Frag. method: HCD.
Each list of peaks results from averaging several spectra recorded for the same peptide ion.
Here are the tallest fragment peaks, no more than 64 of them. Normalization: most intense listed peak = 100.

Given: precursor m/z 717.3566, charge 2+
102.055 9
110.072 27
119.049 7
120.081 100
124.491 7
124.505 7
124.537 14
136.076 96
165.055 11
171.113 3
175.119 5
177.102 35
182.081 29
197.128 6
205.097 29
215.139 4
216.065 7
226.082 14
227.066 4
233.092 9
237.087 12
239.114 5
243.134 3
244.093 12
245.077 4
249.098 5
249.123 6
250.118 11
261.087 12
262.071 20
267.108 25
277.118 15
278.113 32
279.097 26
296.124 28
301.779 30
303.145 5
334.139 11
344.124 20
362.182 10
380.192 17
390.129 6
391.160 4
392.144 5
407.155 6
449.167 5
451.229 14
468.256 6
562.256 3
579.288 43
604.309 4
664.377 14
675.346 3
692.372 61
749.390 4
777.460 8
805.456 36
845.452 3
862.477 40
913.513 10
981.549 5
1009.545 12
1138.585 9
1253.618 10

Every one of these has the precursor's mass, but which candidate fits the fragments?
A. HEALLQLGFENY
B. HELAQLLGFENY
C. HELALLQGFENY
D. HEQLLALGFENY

Select B (HELAQLLGFENY). The matched b and y ions number 9 for A, 11 for B, 9 for C and 8 for D.

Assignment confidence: confident
Assigned peaks: 120.081 Imm-F, 136.076 Imm-Y, 692.372 b6, 579.288 b5, 862.477 b8, 805.456 b7, 177.102 int. GF-CO, 278.113 y2-H2O, 182.081 y1, 205.097 int. GF, 296.124 y2, 110.072 Imm-H, 279.097 y2-NH3, 267.108 b2, 380.192 b3, 277.118 int. FE, 451.229 b4, 226.082 int. EN-H2O, 664.377 a6, 1009.545 b9, 244.093 int. EN, 334.139 int. GFE, 362.182 b3-H2O, 102.055 Imm-E, 1138.585 b10, 777.460 a7, 249.123 int. FE-CO, 407.155 y3-H2O, 239.114 a2, 981.549 a9, 249.098 b2-H2O, 215.139 int. EL-CO, 391.160 int. FEN, 243.134 int. EL, 845.452 b8-NH3, 562.256 b5-NH3, 675.346 b6-NH3, 171.113 int. LG